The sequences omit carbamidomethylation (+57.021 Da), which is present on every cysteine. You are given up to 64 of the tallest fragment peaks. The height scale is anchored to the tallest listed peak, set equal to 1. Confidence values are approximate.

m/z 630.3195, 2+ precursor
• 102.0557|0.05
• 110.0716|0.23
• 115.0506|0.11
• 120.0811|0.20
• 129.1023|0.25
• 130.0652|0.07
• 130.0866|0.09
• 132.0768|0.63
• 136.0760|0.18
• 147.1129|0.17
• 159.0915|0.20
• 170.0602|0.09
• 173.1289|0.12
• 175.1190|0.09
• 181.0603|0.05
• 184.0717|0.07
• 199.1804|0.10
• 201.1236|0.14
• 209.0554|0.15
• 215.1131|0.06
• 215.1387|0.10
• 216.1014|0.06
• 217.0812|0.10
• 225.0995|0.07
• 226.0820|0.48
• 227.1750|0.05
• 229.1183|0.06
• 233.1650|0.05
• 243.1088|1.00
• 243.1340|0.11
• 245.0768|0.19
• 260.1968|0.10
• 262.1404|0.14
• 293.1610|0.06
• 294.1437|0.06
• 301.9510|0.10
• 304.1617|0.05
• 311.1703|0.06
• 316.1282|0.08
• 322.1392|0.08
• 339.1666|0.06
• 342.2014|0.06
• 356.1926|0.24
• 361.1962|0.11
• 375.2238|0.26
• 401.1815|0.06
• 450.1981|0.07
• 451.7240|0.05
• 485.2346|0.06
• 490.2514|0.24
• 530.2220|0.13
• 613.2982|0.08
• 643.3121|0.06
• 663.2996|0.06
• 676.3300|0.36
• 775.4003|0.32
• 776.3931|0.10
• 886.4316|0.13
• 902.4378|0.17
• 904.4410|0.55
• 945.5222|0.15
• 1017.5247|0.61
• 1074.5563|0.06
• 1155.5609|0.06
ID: NQIEVWDLDK 99%
Mods: none
Elemental formula: C56H86N14O19
Calculated mass: 1258.6194 Da
Error: +4.0 ppm
Explained intensity: 59%
Cleavages seen: 8 of 9
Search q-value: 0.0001
Neutral mass: 1258.624 Da
Residues whose order the peaks leave open: N1-Q2
Fragment annotation:
m/z 102.06: imm E
m/z 129.10: y1-H2O
m/z 130.09: y1-NH3
m/z 147.11: y1
m/z 159.09: imm W
m/z 201.12: internal EV-CO
m/z 215.11: a2
m/z 215.14: internal IE-CO
m/z 225.10: b2-H2O
m/z 226.08: b2-NH3
m/z 229.12: internal EV
m/z 243.11: b2
m/z 243.13: internal IE
m/z 262.14: y2
m/z 339.17: b3-NH3
m/z 342.20: internal IEV
m/z 356.19: b3
m/z 375.22: y3
m/z 401.18: internal VWD
m/z 485.23: b4
m/z 490.25: y4
m/z 530.22: internal EVWD
m/z 676.33: y5
m/z 775.40: y6
m/z 886.43: y7-H2O
m/z 904.44: y7
m/z 1017.52: y8

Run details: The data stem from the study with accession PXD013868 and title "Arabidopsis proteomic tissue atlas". Organism of origin: Arabidopsis thaliana. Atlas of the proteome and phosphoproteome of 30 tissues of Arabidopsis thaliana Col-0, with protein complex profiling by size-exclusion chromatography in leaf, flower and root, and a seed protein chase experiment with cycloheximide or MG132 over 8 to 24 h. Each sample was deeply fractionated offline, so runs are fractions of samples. Conditions of this sample: strain: Columbia-0; genotype: wild type. Protease for the digest: trypsin. Instrument and fragmentation method: Q Exactive HF, HCD.